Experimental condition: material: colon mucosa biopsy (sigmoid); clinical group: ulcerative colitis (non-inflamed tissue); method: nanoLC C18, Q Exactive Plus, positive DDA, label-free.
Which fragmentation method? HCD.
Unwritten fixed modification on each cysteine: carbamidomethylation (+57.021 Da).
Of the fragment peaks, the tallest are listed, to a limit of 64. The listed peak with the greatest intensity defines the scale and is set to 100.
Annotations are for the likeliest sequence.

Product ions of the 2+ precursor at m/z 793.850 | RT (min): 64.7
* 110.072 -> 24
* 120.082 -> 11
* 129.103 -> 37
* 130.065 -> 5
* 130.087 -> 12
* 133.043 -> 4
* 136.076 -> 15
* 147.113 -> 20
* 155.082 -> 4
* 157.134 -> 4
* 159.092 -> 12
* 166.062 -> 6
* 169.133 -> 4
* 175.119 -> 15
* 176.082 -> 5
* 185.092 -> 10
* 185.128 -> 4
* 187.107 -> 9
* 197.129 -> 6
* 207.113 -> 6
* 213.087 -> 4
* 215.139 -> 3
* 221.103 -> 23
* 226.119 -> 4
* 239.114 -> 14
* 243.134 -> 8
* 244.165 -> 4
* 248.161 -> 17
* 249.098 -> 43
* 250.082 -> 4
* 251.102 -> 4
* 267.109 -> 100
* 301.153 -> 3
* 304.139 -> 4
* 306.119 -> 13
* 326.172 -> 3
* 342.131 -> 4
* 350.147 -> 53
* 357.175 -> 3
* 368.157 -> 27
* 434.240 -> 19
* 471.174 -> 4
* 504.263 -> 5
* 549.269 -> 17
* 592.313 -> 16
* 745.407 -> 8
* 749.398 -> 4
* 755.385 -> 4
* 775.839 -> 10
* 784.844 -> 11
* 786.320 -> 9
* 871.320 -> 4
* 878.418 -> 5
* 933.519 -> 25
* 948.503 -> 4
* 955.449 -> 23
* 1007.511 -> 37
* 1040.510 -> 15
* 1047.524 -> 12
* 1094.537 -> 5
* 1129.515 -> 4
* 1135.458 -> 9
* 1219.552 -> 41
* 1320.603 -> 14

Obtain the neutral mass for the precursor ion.
Result 1585.685 Da; calc: (m/z − 1.00728) × 2.

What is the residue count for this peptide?
The peptide has 13 residues.

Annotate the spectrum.
147.11,y1
248.16,y2
434.24,y3
549.27,y4
878.42,y7
1219.55,y10
1320.60,y11
267.11,b2
368.16,b3
129.10,y1-H2O
130.09,y1-NH3
249.10,b2-H2O
350.15,b3-H2O
1135.46,b10-H2O
239.11,a2
784.84,precursor-H2O²⁺
185.09,int PD-CO
213.09,int PD
342.13,int PDE
471.17,int PDEE
110.07,imm. H
159.09,imm. W

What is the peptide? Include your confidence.
EHTPDEESIDWTK - confident, 99%